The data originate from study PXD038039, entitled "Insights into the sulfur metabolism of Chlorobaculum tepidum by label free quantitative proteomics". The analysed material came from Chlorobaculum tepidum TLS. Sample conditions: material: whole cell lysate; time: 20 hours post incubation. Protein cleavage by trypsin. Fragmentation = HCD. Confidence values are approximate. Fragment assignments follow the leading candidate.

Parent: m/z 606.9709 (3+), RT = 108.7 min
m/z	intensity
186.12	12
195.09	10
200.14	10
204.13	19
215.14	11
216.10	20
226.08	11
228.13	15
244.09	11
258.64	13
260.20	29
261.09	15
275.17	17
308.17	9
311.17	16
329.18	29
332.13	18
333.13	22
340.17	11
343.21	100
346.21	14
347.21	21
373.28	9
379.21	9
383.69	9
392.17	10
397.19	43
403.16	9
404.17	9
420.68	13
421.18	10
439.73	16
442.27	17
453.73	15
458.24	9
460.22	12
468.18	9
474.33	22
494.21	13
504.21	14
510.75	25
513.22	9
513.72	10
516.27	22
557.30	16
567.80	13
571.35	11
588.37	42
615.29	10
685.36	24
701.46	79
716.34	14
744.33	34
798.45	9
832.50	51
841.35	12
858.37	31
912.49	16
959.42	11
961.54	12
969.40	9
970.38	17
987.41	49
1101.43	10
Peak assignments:
216.10,b3+
260.20,y2+
311.17,internal LNT-H2O
329.18,internal LNT
373.28,y3+
420.68,b8-H2O++
421.18,b8-NH3++
442.27,internal LNTL
460.22,internal MLNT
474.33,y4+
494.21,b9++
571.35,y5-NH3+
588.37,y5+
615.29,b6+
701.46,y6+
716.34,a7+
744.33,b7+
832.50,y7+
841.35,b8-NH3+
858.37,b8+
959.42,a9+
961.54,y8+
969.40,b9-H2O+
970.38,b9-NH3+
987.41,b9+
1101.43,b10-NH3+
Match: GGTDRQENEMLNTLIK
Estimated confidence: 0.99
Molecular formula: C74H127N23O28S | Theoretical neutral mass: 1817.8942 Da | Intensity explained: 48% | Cleavages seen: 10 of 15 | Organism: Chlorobaculum tepidum
Likely co-fragmented peptide: HGIAHYNINIQVDPAR, 3+, precursor 606.65. Ions: b2+ 195.09, b3+ 308.17, y3+ 343.21, b4+ 379.21, y4+ 458.24, b5+ 516.27, y5+ 557.30, y6+ 685.36, y7+ 798.45, y8+ 912.49